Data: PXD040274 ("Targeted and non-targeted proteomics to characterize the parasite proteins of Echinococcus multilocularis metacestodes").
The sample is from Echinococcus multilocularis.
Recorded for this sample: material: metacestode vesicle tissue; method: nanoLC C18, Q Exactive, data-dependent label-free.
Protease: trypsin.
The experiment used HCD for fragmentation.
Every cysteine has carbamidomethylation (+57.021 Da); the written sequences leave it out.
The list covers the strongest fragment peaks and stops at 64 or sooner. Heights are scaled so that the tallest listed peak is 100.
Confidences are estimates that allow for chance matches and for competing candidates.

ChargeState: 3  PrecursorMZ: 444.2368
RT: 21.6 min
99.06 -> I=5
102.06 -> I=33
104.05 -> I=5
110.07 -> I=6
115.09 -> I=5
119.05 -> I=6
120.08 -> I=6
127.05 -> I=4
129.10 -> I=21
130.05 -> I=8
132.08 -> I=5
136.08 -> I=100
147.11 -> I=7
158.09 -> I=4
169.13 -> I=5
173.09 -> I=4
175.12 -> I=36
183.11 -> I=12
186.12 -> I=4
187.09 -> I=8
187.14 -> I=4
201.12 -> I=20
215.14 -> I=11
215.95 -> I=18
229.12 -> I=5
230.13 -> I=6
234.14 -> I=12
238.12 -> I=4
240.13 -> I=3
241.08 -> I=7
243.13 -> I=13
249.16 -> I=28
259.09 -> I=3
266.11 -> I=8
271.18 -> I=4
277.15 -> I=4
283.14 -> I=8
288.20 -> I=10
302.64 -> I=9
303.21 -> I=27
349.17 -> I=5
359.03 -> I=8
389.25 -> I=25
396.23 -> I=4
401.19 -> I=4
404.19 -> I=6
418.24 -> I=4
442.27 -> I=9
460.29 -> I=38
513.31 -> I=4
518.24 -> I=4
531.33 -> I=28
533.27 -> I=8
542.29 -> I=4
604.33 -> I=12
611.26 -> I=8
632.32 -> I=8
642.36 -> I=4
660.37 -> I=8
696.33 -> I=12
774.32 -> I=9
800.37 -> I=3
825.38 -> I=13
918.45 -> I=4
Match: NGKLEEEAATLR - 99%
Formula: C55H95N17O21
Error: -0.2 ppm
Share of listed intensity explained: 32%
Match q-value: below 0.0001
Protein match: glutamine--tRNA ligase (EmuJ_000248300, A0A087W1R7)
Position in protein: 176-187
Protein's organism: Echinococcus multilocularis
Order not shown by the fragments: N1-L4
Interpreted peaks: 460.29 is y4, 175.12 is y1, 102.06 is imm(E), 531.33 is y5, 389.25 is y3, 288.20 is y2, 442.27 is y4-H2O, 283.14 is b3-NH3, 660.37 is y6, 271.18 is y2-NH3, 158.09 is y1-NH3, 542.29 is b5, 396.23 is b4-NH3, 186.12 is y3-H2O 2+, 918.45 is y8, 642.36 is y6-H2O, 513.31 is y5-H2O, 800.37 is b7